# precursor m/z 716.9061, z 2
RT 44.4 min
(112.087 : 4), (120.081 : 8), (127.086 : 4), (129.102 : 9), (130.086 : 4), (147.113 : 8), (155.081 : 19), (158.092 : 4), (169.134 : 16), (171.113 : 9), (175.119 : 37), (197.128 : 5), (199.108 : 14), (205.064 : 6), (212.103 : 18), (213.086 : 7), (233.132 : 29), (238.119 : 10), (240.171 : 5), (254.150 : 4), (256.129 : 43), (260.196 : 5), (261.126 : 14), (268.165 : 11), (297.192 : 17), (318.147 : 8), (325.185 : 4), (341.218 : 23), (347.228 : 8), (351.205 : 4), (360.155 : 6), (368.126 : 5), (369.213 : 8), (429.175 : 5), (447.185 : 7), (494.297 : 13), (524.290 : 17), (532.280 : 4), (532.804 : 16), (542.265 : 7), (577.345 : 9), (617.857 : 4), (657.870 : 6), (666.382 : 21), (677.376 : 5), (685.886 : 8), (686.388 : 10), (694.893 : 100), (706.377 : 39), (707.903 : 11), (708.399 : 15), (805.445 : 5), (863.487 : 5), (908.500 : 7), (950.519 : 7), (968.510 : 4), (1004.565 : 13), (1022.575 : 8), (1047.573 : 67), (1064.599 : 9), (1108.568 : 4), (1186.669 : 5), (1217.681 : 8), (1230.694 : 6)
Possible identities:
1. TPGLPSFRALAFR - firm
Elemental formula: C67H105N19O16
Mass error: -0.7 ppm
Order not shown by the fragments: P5-R8, A9-F12
Labelled peaks:
112.087 → imm R-NH3
120.081 → imm F
127.086 → internal PG-CO
155.081 → internal PG
158.092 → y1-NH3
171.113 → a2
175.119 → y1
199.108 → b2
238.119 → b3-H2O
256.129 → b3
268.165 → internal PGL
341.218 → a4
351.205 → b4-H2O
369.213 → b4
524.290 → y9-NH3++
532.804 → y9++
577.345 → y5
617.857 → y11++
657.870 → y12-NH3++
666.382 → y12++
707.903 → parent-H2O++
708.399 → parent-NH3++
863.487 → y7-NH3
950.519 → y8-NH3
1022.575 → b10-H2O
1047.573 → y9-NH3
1064.599 → y9
1217.681 → y11-NH3

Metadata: Sample conditions: run type: standard. Precursor fragmentation: HCD. Source: synthetic peptides.